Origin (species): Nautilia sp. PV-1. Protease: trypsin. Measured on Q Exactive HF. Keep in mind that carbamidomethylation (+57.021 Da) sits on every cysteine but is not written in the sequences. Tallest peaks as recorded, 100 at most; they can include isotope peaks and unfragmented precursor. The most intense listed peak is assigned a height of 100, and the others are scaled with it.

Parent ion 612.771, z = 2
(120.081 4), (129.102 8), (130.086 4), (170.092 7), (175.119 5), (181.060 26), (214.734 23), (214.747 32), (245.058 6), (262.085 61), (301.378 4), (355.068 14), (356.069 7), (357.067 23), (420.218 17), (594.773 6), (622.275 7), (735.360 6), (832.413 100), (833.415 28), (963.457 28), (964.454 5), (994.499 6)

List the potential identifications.
NM[Oxidation]MPLSDGSTR
Probability correct: 0.99
Competing matches: n/a

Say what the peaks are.
832.41	y8
262.09	b2
963.46	y9
833.42	y8 13C
420.22	y4
622.28	y6
245.06	b2-NH3
735.36	y7
175.12	y1
964.45	y9 13C

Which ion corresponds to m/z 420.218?
What appears at m/z 420.218 is y4, namely the last 4 residues (GSTR), charge 1+.

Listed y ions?
y1, y4, y6, y7, y8 and y9.